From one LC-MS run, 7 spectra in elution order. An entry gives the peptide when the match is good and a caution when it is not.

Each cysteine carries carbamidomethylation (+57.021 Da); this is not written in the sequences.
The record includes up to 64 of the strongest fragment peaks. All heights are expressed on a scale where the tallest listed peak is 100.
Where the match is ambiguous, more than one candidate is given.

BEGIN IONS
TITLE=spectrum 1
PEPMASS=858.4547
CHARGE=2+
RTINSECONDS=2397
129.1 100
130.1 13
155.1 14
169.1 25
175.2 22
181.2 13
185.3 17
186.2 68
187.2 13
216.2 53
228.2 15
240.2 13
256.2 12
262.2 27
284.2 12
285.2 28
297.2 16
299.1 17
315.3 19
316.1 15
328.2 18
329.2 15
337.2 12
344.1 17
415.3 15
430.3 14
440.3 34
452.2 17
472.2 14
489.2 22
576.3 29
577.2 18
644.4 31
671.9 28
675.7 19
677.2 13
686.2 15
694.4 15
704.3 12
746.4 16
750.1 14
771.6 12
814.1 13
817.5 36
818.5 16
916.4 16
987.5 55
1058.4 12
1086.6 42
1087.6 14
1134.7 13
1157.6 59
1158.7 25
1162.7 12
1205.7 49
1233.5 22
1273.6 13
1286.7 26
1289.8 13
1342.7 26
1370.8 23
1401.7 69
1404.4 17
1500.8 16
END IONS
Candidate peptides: no peptide assigned

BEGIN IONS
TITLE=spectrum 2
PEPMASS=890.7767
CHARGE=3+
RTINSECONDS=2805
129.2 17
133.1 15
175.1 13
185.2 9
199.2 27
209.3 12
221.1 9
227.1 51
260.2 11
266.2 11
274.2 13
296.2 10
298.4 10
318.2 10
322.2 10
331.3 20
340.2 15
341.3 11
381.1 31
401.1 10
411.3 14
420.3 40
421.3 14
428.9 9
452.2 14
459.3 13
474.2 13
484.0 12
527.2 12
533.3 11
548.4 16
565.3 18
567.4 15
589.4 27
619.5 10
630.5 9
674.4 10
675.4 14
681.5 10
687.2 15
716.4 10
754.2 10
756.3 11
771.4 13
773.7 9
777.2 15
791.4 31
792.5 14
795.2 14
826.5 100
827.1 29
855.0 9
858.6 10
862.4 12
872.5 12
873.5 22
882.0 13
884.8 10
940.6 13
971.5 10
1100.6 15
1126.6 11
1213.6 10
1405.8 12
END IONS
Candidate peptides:
- LLLAHGADPSECPAHESLTHICLK at M+1: 0.99
Cleavages seen: 14 of 23; Organism: Homo sapiens
Annotation: y2 260.2 | y3 420.3 | y4 533.3 | y6 771.4 | y8 971.5 | y9 1100.6 | y10(2+) 619.5 | y12 1405.8 | b2 227.1 | b3 340.2 | b4 411.3 | b5 548.4 | b8 791.4 | b13(2+) 681.5 | b3-H2O 322.2 | a2 199.2 | y3 isotope 421.3 | b8 isotope 792.5

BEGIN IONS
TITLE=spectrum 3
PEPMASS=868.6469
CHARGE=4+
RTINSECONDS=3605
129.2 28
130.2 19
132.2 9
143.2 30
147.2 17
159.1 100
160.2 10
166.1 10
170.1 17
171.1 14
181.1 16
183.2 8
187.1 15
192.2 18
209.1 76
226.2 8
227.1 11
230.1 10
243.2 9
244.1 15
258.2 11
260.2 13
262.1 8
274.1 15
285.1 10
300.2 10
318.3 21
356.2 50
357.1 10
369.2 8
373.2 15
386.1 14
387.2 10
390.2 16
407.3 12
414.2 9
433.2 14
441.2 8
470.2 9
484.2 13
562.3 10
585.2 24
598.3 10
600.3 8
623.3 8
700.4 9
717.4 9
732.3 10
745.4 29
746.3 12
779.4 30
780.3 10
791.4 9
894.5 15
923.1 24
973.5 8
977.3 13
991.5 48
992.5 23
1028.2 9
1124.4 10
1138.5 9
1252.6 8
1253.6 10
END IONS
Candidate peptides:
- AVWGESGELVCTKPIPCQPTHFWNDEN(deam)GNK: 0.80
- AVWGESGELVCTKPIPCQPTHFWNDENGN(deam)K: 0.05
Localization is not certain.
Organism: Homo sapiens
Annotation (first sequence): y1 147.2 | y3 318.3 | y4 433.2 | y5 562.3 | y7 791.4 | y9 1124.4 | y15(2+) 923.1 | y17(2+) 1028.2 | b4 414.2 | y1-H2O 129.2 | y2-H2O 243.2 | y2-NH3 244.1 | y3-H2O 300.2 | a2 143.2 | y8 or y25(3+) 977.3 | immonium W 159.1

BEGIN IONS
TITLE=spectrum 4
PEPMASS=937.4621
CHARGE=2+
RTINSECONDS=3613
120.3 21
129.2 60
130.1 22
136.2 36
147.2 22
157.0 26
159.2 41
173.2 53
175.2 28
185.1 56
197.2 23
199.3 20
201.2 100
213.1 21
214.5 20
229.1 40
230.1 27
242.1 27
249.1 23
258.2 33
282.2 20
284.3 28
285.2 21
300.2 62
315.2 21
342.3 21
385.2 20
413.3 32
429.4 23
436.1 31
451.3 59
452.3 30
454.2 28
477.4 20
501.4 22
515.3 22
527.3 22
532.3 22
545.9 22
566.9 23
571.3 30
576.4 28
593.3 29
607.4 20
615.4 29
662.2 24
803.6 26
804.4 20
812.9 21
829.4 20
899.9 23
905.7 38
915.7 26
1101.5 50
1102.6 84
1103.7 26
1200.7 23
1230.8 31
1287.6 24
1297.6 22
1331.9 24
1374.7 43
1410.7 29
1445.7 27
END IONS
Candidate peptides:
- SLVEASSSGVSVLSLCEK and a sodium ion in place of a proton (+21.982 Da), position not fixed by the fragments: 0.90
Organism: Homo sapiens
Annotation: y1 147.2 | y4 571.3 | y11 1200.7 | y12 1287.6 | y13 1374.7 | y14 1445.7 | b2 201.2 | b3 300.2 | b4 429.4 | y1-H2O 129.2 | b3-H2O 282.2 | a2 173.2

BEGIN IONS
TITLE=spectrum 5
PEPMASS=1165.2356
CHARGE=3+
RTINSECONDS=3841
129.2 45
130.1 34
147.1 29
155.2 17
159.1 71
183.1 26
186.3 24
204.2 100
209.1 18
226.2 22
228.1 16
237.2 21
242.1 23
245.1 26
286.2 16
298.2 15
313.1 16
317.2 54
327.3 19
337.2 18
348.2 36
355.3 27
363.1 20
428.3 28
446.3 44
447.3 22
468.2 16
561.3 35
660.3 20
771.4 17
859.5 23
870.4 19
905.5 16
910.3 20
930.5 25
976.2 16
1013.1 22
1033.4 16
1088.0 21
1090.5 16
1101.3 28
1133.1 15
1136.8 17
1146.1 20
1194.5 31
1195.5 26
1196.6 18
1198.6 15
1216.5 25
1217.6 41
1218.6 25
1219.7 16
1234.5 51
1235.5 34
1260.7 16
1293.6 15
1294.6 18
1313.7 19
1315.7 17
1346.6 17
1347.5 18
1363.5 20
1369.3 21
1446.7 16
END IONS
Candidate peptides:
- WSGPLSLQEVDEQPQHPLHVTYAGAAVDELGK with a sodium ion in place of a proton (+21.982 Da); the site is not settled: 0.90
Organism: Homo sapiens
Annotation: y1 147.1 | y2 204.2 | y3 317.2 | y4 446.3 | y5 561.3 | y6 660.3 | y9 859.5 | y10 930.5 | y12 1194.5 | y13 1293.6 | b11 1234.5 | b12 1363.5 | b17(2+) 976.2 | b19(2+) 1101.3 | b3-H2O 313.1 | b11-H2O 1216.5 | b11-NH3 1217.6 | b4 or y4-H2O 428.3 | b24(2+) or b12-NH3 1346.6 | immonium W 159.1 | y12 isotope 1195.5 | b11-NH3 isotope 1218.6 | b11 isotope 1235.5

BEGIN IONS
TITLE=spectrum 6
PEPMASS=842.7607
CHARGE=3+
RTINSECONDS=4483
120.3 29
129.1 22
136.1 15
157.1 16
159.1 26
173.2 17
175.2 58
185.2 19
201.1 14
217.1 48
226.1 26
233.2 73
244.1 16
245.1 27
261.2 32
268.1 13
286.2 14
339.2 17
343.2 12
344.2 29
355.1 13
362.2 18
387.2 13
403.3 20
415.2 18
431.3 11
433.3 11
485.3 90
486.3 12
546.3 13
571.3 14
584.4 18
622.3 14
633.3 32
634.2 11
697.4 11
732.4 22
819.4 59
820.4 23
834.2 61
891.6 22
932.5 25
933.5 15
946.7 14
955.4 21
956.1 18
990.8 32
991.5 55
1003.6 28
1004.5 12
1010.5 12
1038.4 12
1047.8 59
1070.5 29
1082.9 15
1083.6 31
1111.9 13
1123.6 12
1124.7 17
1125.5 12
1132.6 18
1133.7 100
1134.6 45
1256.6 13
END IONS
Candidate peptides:
- FLTALAQDGVINEEALSVTELDR and a sodium ion in place of a proton (+21.982 Da), position not fixed by the fragments: 0.90
Organism: Homo sapiens
Annotation: y1 175.2 | y3 403.3 | y5 633.3 | y6 732.4 | y7 819.4 | y8 932.5 | y9 1003.6 | y10 1132.6 | y15(2+) 834.2 | y16(2+) 891.6 | y17(2+) 955.4 | y18(2+) 990.8 | y19(2+) 1047.8 | y20(2+) 1082.9 | y21(2+) 1133.7 | b2 261.2 | b3 362.2 | b4 433.3 | b4(2+) 217.1 | b5 546.3 | b12(2+) 622.3 | y1-H2O 157.1 | y17-H2O(2+) 946.7 | y21-H2O(2+) 1124.7 | b3-H2O 344.2 | b4-H2O 415.2 | a2 233.2 | y5 isotope 634.2 | y7 isotope 820.4 | y8 isotope 933.5 | y9 isotope 1004.5

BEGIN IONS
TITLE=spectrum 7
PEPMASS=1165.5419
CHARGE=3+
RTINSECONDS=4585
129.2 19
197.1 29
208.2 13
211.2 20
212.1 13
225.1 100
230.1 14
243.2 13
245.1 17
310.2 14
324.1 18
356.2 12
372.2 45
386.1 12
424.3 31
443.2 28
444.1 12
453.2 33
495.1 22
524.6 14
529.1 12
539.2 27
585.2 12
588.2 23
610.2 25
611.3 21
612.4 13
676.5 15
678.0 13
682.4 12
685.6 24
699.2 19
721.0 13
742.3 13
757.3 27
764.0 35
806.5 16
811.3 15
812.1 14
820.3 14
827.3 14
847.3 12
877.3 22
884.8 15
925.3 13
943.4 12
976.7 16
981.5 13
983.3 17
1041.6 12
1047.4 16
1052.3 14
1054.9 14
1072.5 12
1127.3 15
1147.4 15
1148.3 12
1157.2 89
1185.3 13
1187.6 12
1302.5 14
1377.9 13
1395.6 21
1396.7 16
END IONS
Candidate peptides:
- SHFTDKETGQEHELIESMPLLEWFAN(deam)NYK: 0.75
- SHFTDKETGQEHELIESMPLLEWFANN(deam)YK: 0.20
Localization is not certain.
Organism: Homo sapiens
Annotation (first sequence): y2 310.2 | y3 424.3 | y4 539.2 | y5 610.2 | y6 757.3 | y7 943.4 | y8 1072.5 | y11 1395.6 | b2 225.1 | b3 372.2 | b5 588.2 | b14(2+) 820.3 | b7-H2O 827.3 | a2 197.1 | b12(2+) or b6-NH3 699.2 | b13(2+) or y12(2+) 764.0 | y11 isotope 1396.7

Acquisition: The biological material was derived from Homo sapiens. Sample details: run type: fraction series; strain: HCCLM3; material: cultured cells; health: hepatocellular carcinoma; medium: DMEM with 10% fetal bovine serum; extract: whole-cell lysate tryptic peptides, high-pH reversed-phase fractionated; fraction: 5. Peptides were produced with trypsin as the protease. Instrument = Q Exactive HF; fragmentation = HCD. Low-resolution MS/MS; allow 0.5 m/z on fragment masses.